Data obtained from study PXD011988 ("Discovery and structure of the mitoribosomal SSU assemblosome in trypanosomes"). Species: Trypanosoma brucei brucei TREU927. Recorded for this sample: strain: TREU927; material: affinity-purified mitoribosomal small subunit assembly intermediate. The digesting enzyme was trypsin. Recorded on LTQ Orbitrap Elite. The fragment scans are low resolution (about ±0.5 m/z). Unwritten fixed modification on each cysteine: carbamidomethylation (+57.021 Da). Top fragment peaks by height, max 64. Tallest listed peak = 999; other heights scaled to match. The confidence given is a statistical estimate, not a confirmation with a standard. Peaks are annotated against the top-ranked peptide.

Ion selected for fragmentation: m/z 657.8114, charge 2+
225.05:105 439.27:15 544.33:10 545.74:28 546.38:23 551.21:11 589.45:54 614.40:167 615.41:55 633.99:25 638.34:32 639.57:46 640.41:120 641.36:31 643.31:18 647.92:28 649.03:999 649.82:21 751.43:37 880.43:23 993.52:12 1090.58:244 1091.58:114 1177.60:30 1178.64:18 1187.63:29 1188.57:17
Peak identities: p-H2O^2 at 649.03 | y9 at 1090.58 | y9+i at 1091.58 | b2 at 225.05 | y10^2 at 589.45 | y6 at 751.43 | y5 at 638.34 | y10 at 1177.60 | y9^2 at 545.74 | y7 at 880.43 | b5-H2O at 546.38 | y10+i at 1178.64 | y4 at 551.21
Candidates:
- HSPLELSCSER (99%)
Elemental formula: C53H87N17O20S; Calculated mass: 1313.6034 Da; Precursor error: +3.7 ppm; Share of listed intensity explained: 74%; Source protein: 3-hydroxyacyl-CoA dehydrogenase C-terminal domain-containing protein (Tb10.70.3190, Q38BJ2); Location: 559-569; Protein's organism: Trypanosoma brucei; Observed mass: 1313.608 Da; Order taken from the database: P3-L4, C8-R11